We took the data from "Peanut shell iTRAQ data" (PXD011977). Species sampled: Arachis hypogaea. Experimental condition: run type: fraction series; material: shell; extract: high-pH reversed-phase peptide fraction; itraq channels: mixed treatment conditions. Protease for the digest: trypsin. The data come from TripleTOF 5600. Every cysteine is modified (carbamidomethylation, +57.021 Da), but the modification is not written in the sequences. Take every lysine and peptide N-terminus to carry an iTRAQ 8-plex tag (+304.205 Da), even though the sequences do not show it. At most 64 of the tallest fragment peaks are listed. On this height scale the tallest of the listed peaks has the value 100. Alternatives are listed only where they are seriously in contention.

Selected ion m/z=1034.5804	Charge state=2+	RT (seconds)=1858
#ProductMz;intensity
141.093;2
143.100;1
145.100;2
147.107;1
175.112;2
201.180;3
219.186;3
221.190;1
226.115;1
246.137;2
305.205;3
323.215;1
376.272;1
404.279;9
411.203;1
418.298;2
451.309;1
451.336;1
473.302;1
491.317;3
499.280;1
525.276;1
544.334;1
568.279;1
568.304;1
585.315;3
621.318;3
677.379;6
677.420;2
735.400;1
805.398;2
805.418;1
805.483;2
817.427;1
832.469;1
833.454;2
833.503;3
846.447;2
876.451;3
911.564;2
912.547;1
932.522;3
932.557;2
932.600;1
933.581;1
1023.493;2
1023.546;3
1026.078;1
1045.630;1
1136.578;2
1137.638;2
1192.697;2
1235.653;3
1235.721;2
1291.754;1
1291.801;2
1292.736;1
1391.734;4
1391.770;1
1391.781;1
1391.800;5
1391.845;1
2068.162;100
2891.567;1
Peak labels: 404.279 = b(1)+, 677.379 = b(4)+, 1391.734 = y(13)+, 491.317 = b(2)+, 585.315 = y(5)+, 1235.653 = y(11)+, 932.522 = b(7)+, 1023.493 = y(9)+, 833.454 = b(6)+, 1192.697 = b(9)+, 805.398 = y(7)+, 1136.578 = y(10)+, 473.302 = b(2)-H2O+, 544.334 = b(3)-H2O+, 568.279 = y(5)-NH3+, 1045.630 = b(8)+
Putative IDs: {"VSADGVVIFAGYPGQQR": 0.99}
PTMs: only the fixed ones | Monoisotopic mass: 2067.1056 Da | Precursor error: +19.6 ppm | Matched intensity: 20% | Bond coverage: 9 of 16 | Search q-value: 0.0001 | Protein match: Pectin methylesterase (Ahy_B10g100822, A0A444WXS9) | Residues: 183-199 | Neutral mass: 2067.146 Da | Order not shown by the fragments: A3-D4, G5-V6, G11-Y12, P13-R17